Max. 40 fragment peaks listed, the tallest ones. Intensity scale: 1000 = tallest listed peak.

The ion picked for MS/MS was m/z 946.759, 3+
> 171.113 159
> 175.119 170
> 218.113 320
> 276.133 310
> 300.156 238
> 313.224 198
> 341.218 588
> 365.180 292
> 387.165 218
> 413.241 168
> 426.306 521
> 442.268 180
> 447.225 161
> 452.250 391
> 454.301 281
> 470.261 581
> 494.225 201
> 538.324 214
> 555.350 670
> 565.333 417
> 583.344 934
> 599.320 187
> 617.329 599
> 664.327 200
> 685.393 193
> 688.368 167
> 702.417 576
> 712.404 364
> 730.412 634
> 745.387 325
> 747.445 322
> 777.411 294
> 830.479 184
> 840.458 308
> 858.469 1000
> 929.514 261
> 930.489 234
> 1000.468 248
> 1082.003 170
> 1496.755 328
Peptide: EGGGNNFYGEEMVHALEQLKDSEER - toss-up
Fragment matches:
y(13)++: 777.411
y(17)++: 1000.468
y(1): 175.119
y(18)++: 1082.003

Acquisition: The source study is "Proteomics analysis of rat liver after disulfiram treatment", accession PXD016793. The sample originates from Rattus norvegicus. Recorded for this sample: strain: Sprague-Dawley; material: liver; treatment: disulfiram; dose: 100 mg/kg body weight; medium: standard diet; time: 12 weeks. For digestion, trypsin was used. Instrument used: Q Exactive. Fragmentation used: HCD.